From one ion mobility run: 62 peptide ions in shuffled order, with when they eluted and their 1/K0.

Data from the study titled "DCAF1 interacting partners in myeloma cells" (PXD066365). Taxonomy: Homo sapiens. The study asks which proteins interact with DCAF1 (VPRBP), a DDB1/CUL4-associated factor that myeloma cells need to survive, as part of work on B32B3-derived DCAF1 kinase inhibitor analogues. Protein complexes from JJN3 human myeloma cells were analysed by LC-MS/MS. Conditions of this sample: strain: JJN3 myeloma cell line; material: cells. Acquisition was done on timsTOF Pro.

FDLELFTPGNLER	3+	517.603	97.1	0.786
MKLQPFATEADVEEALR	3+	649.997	90.7	0.863
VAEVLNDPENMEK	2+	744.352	58.3	0.974
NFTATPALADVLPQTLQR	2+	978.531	98.2	1.142
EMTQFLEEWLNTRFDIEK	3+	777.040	110.2	0.968
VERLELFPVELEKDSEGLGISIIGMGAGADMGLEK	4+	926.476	111.9	1.137
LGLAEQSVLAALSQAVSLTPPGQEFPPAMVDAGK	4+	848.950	117.2	0.992
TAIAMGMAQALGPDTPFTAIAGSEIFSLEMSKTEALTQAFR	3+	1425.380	118.2	1.208
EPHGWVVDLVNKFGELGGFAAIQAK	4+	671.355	110.8	0.919
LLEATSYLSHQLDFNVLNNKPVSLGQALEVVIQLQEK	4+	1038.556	127.9	1.211
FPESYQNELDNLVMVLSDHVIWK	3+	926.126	116.4	1.095
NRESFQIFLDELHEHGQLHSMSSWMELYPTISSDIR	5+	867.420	106.9	1.033
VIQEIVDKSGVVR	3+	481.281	59.0	0.772
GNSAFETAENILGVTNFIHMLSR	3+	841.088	114.9	1.060
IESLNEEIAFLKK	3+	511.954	82.5	0.803
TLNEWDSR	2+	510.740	43.5	0.830
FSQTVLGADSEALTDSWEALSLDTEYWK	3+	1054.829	116.0	1.184
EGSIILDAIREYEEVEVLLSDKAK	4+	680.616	114.9	0.932
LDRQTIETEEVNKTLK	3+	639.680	50.0	0.907
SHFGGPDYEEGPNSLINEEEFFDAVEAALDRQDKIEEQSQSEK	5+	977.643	108.4	1.069
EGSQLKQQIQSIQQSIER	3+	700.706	79.6	0.859
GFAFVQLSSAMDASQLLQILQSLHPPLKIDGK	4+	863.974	117.6	1.025
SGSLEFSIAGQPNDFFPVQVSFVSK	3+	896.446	110.6	0.986
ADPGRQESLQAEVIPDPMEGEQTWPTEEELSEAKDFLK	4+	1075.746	105.6	1.094
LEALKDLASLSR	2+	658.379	75.6	0.966
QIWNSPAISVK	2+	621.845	71.3	0.925
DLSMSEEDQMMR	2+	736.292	68.5	0.960
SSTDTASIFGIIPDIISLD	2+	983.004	119.1	1.149
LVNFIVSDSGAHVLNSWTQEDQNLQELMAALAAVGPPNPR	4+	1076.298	117.3	1.238
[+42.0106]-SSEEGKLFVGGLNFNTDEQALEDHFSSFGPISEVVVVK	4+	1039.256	112.2	1.216
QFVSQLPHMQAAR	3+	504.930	58.6	0.830
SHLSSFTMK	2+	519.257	38.7	0.843
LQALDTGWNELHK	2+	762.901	69.2	1.043
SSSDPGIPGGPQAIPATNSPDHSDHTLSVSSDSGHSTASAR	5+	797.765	60.8	1.020
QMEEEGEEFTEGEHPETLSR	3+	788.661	61.0	1.018
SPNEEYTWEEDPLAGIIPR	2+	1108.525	106.4	1.183
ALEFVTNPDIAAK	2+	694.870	76.4	0.948
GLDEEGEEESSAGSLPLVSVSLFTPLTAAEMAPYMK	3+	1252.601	117.4	1.169
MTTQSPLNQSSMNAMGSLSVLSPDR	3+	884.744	96.0	1.059
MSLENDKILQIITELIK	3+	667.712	115.5	0.861
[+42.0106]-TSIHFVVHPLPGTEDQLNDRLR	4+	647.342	86.6	0.916
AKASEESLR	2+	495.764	55.7	0.819
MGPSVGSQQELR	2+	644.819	46.1	0.934
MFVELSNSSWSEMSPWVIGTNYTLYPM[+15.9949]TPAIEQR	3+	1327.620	113.2	1.173
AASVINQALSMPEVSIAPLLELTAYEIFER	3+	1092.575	119.1	1.292
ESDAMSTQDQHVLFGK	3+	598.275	58.6	0.864
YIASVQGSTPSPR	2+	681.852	45.8	0.934
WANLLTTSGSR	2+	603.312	65.8	0.887
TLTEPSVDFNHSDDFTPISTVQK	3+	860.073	86.3	0.938
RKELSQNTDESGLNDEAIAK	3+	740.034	42.8	0.878
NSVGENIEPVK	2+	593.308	43.9	0.864
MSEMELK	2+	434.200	41.3	0.787
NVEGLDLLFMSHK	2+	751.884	92.5	1.040
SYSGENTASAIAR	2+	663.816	40.9	0.925
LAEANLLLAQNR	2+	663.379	70.4	0.936
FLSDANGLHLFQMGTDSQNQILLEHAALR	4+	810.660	99.8	0.953
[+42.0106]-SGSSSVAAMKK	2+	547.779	32.3	0.876
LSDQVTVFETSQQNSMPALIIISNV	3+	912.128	115.7	0.975
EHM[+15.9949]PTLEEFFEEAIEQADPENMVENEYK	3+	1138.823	115.2	1.077
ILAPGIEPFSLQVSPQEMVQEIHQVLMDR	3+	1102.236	117.6	1.117
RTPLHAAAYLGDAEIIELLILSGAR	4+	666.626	111.3	0.970
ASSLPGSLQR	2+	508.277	42.8	0.817